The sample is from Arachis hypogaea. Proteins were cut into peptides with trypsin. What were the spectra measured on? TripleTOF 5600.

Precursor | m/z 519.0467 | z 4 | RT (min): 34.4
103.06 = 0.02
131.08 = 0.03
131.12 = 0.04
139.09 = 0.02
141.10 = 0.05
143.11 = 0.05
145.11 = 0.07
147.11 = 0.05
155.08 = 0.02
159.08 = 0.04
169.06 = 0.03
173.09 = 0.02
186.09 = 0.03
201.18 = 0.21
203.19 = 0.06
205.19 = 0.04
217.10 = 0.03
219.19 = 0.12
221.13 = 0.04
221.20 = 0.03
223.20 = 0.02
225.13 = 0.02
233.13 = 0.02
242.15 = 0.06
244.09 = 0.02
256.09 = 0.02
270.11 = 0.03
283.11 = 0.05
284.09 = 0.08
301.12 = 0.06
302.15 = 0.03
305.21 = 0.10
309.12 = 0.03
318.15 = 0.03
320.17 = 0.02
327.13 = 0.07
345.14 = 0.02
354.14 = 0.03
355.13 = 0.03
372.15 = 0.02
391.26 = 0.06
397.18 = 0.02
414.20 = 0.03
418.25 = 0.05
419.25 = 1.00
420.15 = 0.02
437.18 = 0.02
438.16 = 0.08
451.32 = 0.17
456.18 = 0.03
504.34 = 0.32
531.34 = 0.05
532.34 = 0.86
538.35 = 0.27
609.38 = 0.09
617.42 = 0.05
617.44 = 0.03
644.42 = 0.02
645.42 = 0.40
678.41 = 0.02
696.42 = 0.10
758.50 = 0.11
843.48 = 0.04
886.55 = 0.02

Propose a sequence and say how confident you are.
(itraq8)-NLILQGDATFSASK(itraq8) (prob. 99%)

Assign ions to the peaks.
305.21,intact tag
345.14,int GDAT
372.15,int QGDA
391.26,a1
419.25,b1
451.32,y1
504.34,a2
532.34,b2
538.35,y2
609.38,y3
617.42,a3
645.42,b3
696.42,y4
758.50,b4
843.48,y5

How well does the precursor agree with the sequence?
Error in ppm: -7.2 (calculated m/z 519.0505).